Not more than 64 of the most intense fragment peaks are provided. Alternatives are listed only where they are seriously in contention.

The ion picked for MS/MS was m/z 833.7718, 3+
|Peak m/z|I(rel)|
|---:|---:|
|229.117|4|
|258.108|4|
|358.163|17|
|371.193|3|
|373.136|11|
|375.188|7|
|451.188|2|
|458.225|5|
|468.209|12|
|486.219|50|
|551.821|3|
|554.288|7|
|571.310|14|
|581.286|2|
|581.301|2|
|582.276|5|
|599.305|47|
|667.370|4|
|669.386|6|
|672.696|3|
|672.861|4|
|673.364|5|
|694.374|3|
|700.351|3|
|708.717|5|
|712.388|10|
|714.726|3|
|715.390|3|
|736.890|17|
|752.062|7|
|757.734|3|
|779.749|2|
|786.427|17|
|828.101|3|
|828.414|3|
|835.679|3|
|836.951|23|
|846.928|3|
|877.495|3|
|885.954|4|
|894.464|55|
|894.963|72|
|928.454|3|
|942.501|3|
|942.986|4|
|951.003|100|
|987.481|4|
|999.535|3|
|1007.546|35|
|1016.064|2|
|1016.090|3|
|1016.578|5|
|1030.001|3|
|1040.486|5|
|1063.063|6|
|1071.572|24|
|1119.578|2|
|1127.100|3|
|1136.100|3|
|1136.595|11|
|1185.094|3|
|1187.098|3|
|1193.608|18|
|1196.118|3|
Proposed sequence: unknown
Measured neutral mass: 2498.294 Da

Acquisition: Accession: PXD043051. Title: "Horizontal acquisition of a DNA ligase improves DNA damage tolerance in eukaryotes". Sample from Adineta vaga. The sample: material: whole animal soluble protein extract. Enzyme used for proteolysis: trypsin. Data acquired on timsTOF Pro.